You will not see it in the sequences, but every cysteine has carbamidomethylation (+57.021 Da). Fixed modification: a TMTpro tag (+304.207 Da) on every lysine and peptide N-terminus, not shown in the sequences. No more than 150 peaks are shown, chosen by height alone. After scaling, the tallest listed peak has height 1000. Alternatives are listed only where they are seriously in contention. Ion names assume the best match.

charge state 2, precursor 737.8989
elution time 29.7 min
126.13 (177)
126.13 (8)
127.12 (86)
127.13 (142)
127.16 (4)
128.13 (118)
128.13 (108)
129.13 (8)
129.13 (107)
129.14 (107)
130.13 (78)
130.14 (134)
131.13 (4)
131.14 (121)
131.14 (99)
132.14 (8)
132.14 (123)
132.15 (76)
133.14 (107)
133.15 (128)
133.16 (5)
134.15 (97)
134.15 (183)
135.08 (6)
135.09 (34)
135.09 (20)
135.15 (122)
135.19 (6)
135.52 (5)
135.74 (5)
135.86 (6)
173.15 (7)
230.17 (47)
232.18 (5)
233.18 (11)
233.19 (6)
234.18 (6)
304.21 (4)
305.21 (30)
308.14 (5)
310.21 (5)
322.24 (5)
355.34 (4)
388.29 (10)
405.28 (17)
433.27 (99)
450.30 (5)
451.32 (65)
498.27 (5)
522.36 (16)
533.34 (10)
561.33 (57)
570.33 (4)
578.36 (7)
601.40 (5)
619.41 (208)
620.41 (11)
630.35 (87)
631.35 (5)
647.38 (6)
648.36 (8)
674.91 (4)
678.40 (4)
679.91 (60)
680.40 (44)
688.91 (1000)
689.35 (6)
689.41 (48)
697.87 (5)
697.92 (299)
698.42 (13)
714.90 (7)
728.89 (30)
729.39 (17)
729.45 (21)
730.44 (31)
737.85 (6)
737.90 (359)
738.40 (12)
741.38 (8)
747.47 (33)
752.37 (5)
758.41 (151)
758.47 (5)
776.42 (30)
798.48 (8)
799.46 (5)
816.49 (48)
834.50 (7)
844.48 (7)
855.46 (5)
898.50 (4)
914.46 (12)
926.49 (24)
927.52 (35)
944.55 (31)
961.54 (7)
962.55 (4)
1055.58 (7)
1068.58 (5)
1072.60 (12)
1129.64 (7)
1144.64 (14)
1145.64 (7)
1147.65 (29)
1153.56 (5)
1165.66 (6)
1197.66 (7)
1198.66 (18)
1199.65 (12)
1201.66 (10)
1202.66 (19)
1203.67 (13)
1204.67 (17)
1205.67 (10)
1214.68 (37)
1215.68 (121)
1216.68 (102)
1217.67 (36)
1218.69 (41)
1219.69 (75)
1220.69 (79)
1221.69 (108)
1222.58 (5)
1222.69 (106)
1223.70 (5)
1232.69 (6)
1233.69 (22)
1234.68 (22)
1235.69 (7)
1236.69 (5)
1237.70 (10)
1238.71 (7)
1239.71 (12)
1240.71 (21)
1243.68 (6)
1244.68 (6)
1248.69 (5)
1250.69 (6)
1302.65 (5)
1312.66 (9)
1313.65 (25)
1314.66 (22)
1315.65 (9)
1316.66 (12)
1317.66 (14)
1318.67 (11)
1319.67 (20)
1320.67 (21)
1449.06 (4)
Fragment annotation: 451.32 = y(1); 522.36 = y(2); 619.41 = y(3); 747.47 = y(4); 914.46 = y(5); 433.27 = b(1); 561.33 = b(2); 601.40 = y(3)-H2O; 729.45 = y(4)-H2O; 730.44 = y(4)-NH3; 816.49 = y(5)-H3PO4; 944.55 = y(6)-H3PO4; 630.35 = b(3)-H3PO4; 758.41 = b(4)-H3PO4; 855.46 = b(5)-H3PO4; 405.28 = a(1); 533.34 = a(2); 688.91 = prec-H3PO4^2; 728.89 = prec-H2O^2; 729.39 = prec-NH3^2; 737.90 = prec^2; 305.21 = cleaved tag; 126.13 = tag reporter; 126.13 = tag reporter; 127.12 = tag reporter; 127.13 = tag reporter; 128.13 = tag reporter; 128.13 = tag reporter; 129.13 = tag reporter; 129.13 = tag reporter; 129.14 = tag reporter; 130.13 = tag reporter; 130.14 = tag reporter; 131.13 = tag reporter; 131.14 = tag reporter; 131.14 = tag reporter; 132.14 = tag reporter; 132.14 = tag reporter; 132.15 = tag reporter; 133.14 = tag reporter; 133.15 = tag reporter; 133.16 = tag reporter; 134.15 = tag reporter; 134.15 = tag reporter; 135.15 = tag reporter; 620.41 = y(3)+i; 631.35 = b(3)-H3PO4+i; 689.41 = prec-H3PO4^2+i; 738.40 = prec^2+i
Peptide candidates:
1. QQS(+79.97)QPAK, probability 99%
Mods: phosphorylation on S3; Formula: C48[13C]14H106N13[15N]4O21P; Share of listed intensity explained: 69%; Backbone bonds with an ion: 6 of 6; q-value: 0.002; Taxon: Homo sapiens; Residues whose order the peaks leave open: none

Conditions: The sample material stems from Homo sapiens. The sample: run type: fraction series; extract: Fe-NTA phosphopeptide enrichment; fraction: 18. Enzyme used for proteolysis: trypsin. Acquisition: HCD on Orbitrap Ascend.